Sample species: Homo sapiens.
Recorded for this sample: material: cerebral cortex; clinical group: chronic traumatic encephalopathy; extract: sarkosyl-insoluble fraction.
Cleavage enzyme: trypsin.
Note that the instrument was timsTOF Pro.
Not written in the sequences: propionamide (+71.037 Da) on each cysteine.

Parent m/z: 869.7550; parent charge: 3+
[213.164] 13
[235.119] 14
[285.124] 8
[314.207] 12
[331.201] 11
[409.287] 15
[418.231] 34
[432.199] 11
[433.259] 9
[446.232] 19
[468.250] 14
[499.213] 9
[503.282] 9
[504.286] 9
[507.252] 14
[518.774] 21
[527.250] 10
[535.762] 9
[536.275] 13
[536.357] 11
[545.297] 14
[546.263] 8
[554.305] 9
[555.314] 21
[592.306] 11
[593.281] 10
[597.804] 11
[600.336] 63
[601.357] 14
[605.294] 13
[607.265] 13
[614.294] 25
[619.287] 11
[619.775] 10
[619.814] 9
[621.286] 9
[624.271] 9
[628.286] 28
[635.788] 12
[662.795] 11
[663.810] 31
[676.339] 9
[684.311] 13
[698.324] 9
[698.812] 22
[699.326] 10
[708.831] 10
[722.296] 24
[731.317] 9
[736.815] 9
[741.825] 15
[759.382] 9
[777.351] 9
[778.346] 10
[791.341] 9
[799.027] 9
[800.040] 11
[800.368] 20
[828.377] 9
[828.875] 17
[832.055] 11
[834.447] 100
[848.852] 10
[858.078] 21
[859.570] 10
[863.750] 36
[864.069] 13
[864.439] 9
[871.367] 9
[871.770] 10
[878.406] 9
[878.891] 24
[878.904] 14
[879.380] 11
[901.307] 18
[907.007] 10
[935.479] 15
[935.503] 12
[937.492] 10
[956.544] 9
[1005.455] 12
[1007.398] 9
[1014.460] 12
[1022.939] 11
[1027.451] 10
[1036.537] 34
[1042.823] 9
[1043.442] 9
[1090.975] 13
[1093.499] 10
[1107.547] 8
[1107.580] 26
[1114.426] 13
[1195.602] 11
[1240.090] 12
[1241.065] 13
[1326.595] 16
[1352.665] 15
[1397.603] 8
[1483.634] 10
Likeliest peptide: IVTIHECDSGEASSATTPHPATSPK (99%)
Mods: only the fixed ones
Calculated mass: 2606.2282 Da
Intensity explained: 40%
Cleavages seen: 14 of 24
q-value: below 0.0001
From protein: Voltage-dependent calcium channel beta subunit-associated regulatory protein (CBARP, Q8N350)
Location: 178-202
Stretches of unproven order: H5-E11, P18-H19, A21-T22, S23-K25
Peak identities: 314.21 (b(3)); 331.20 (y(3)); 409.29 (b(4)-H2O); 468.25 (y(9)²⁺); 503.28 (y(5)); 518.77 (y(10)²⁺); 545.30 (y(11)-H2O²⁺); 597.80 (y(12)²⁺); 600.34 (y(6)); 619.29 (b(11)-H2O²⁺); 628.29 (b(11)²⁺); 663.81 (b(12)²⁺); 698.32 (b(13)-H2O²⁺); 741.83 (b(14)-H2O²⁺); 777.35 (b(15)-H2O²⁺); 799.03 (y(23)³⁺); 832.06 (y(24)³⁺); 834.45 (y(8)); 863.75 (parent-H2O³⁺); 864.07 (parent-NH3³⁺); 878.41 (b(17)-H2O²⁺); 878.90 (b(17)-H2O²⁺ 13C); 935.50 (y(9)); 1036.54 (y(10)); 1090.98 (y(21)²⁺); 1107.58 (y(11)); 1326.60 (b(12)); 1352.67 (y(14))